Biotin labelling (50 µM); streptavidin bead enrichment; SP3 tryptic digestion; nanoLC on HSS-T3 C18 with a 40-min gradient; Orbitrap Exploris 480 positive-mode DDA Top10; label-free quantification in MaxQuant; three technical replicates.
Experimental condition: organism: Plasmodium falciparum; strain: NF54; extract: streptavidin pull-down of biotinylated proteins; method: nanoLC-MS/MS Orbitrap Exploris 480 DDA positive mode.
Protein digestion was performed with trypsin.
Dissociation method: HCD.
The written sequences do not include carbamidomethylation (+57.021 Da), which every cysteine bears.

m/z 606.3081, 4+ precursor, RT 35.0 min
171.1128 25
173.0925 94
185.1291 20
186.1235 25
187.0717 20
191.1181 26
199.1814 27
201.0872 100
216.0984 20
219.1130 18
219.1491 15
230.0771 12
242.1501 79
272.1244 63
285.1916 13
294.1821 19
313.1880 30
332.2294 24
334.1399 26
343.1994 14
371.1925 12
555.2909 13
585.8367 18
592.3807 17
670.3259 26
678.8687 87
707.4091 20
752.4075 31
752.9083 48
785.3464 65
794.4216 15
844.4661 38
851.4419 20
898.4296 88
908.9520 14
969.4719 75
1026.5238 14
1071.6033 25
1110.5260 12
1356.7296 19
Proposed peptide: AEAVFADNTFGEVNLHDFIGKK (99%)
PTMs: none
Chemical formula: C110H164N28O34
Theoretical neutral mass: 2421.1965 Da
Mass error: +2.8 ppm
Share of listed intensity explained: 63%
Cleavages seen: 11 of 21
Precursor neutral mass: 2421.203 Da
Marked peaks: {"332.23": "y3+", "592.38": "y5+", "707.41": "y6+", "844.47": "y7+", "1071.60": "y9+", "585.84": "y10++", "1356.73": "y12+", "678.87": "y12++", "752.41": "y13++", "1026.52": "y18++", "201.09": "b2+", "272.12": "b3+", "371.19": "b4+", "851.44": "y15-NH3++", "908.95": "y16-NH3++", "173.09": "a2+", "343.20": "a4+", "171.11": "int AV", "186.12": "int GK", "187.07": "int AD", "191.12": "int FA-CO", "216.10": "int NT", "219.11": "int FA", "230.08": "int DN", "334.14": "int FAD", "752.91": "y13++ 13C"}